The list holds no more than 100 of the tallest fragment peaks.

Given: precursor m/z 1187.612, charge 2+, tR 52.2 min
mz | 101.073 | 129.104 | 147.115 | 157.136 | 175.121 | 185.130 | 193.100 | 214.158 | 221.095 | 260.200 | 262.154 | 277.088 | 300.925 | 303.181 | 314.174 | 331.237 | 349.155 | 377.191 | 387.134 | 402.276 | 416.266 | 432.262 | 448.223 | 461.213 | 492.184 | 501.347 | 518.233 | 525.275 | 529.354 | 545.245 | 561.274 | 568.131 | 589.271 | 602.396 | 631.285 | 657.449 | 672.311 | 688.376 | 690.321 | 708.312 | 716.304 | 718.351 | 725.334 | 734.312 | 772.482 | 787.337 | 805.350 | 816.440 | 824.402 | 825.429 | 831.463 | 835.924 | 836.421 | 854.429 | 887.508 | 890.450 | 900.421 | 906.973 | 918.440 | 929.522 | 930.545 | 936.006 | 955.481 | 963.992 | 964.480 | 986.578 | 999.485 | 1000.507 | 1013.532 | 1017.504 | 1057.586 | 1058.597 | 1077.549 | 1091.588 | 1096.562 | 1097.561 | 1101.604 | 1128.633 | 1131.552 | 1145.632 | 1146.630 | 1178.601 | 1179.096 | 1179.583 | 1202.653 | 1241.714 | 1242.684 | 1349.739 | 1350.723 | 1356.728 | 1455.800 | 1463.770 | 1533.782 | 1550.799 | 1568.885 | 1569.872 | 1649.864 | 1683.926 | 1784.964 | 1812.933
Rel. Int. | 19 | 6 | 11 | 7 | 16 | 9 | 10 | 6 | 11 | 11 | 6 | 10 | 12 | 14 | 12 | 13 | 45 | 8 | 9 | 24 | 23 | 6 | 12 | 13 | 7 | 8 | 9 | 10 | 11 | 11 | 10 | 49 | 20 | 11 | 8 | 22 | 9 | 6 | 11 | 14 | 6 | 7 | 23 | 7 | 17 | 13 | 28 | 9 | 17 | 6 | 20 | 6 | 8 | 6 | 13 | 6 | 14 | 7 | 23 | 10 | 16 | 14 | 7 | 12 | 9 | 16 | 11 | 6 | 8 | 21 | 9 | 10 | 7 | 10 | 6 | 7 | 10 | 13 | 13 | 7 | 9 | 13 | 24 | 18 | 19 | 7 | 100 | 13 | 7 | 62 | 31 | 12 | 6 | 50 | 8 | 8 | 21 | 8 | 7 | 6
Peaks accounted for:
y1 +R 175.121
y2 +Q 303.181
y3 +I 416.266
y4 +I 529.354
y5 +K 657.449
y6 +D 772.482
y7 +D 887.508
y8 +V 986.578
y9 +D 1101.604
y10 +T 1202.653
y12 +NF 1463.770
y13 +S 1550.799
y14 +V 1649.864
y14^2+ 825.429
y15 +Y 1812.933
y15^2+ 906.973
y16^2+ +N 963.992
y17^2+ +V 1013.532
y18^2+ +Q 1077.549
b2 +GY 221.095
b3 +Q 349.155
b4 +V 448.223
b6 +NY 725.334
b7 +V 824.402
y13-NH3 1533.782
y14-H2O^2+ 816.440
y16-NH3^2+ 955.481
b5-NH3 545.245
b6-NH3 708.312
a2 193.100
p-H2O^2+ 1178.601
p-NH3^2+ 1179.096
imm Q 101.073
Likeliest peptide: GYQVNYVSNFTDVDDKIIQR [90%]
Modifications: none
Chemical formula: C105H160N28O35
Theoretical neutral mass: 2373.1601 Da
Intensity explained: 36%
Cleavages seen: 17 of 19
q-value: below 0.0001
Measured neutral mass: 2373.209 Da
Stretches of unproven order: G1-Y2, N9-F10
Probably mixed in: ALEM[+15.9949]GATDIVNPSQVNDTVAAIK, 2+, precursor 1187.11. Ions: y1 147.115, b2 185.130, y2 260.200, b3 314.174, y3 331.237, y4 402.276, b4 461.213, y5 501.347, b5 518.233, b6 589.271, y6 602.396, b7 690.321, b8 805.350, y8 831.463, b9 918.440, b10 1017.504, y10 1058.597, b11 1131.552, y11 1145.632, y12 1242.684, y13 1356.728, y14 1455.800, y15 1568.885, y17 1784.964

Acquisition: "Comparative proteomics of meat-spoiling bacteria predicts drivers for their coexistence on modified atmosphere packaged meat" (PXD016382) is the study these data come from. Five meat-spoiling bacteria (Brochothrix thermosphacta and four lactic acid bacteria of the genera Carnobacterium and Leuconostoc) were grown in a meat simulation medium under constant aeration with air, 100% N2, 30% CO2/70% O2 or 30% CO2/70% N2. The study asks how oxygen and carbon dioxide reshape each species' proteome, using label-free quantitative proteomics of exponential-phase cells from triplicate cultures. Experimental condition: material: bacterial cells; medium: meat simulation medium; time: exponential growth phase. Cleaved with trypsin. Which instrument and fragmentation? Q Exactive HF-X and HCD.